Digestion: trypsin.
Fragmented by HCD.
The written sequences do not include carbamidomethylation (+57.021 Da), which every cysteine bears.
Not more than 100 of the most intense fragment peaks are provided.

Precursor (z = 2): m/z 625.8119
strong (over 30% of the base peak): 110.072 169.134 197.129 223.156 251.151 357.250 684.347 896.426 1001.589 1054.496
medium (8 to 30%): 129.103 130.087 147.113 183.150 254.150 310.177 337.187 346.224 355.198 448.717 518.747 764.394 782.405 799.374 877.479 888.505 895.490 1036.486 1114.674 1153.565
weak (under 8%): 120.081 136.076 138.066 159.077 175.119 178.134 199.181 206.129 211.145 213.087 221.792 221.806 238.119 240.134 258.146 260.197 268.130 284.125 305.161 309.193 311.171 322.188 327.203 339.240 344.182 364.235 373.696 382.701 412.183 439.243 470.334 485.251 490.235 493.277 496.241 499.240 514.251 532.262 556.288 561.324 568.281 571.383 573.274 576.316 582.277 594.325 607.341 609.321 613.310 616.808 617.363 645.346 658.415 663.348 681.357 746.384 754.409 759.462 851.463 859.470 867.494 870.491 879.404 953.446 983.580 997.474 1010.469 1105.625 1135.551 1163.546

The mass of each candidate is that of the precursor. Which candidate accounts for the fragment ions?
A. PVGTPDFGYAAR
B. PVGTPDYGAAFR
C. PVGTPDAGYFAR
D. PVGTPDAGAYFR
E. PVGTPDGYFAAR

Answer: D
b and y ions matched to peaks: 12 for A, 13 for B, 14 for C, 16 for D and 12 for E.

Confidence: near certain, 99%
Annotation: y1 at 175.119; y2 at 322.188; y3 at 485.251; y4 at 556.288; y5 at 613.310; y6 at 684.347; y7 at 799.374; y8 at 896.426; y8^2 at 448.717; y9 at 997.474; y9^2 at 499.240; y10 at 1054.496; y11 at 1153.565; b2 at 197.129; b3 at 254.150; b4 at 355.198; y2-NH3 at 305.161; y8-NH3 at 879.404; y9-H2O^2 at 490.235; y10-H2O at 1036.486; y10-H2O^2 at 518.747; y11-H2O at 1135.551; y11-H2O^2 at 568.281; b4-H2O at 337.187; a2 at 169.134; a4 at 327.203; prec-H2O^2 at 616.808; GT internal at 159.077; PD internal at 213.087; VGT-H2O internal at 240.134; VGT internal at 258.146; PDA internal at 284.125; PDAGA internal at 412.183; F immonium at 120.081; Y immonium at 136.076
Apparently also in the isolation window: HLLETSTLPIK, charge 2, m/z 626.37; its peaks: y1 at 147.113; b2 at 251.151; y2 at 260.197; y3 at 357.250; b3 at 364.235; y4 at 470.334; b4 at 493.277; y5 at 571.383; b5 at 594.325; y6 at 658.415; b6 at 681.357; y7 at 759.462; b7 at 782.405; y8 at 888.505; b8 at 895.490; y9 at 1001.589; b10 at 1105.625; y10 at 1114.674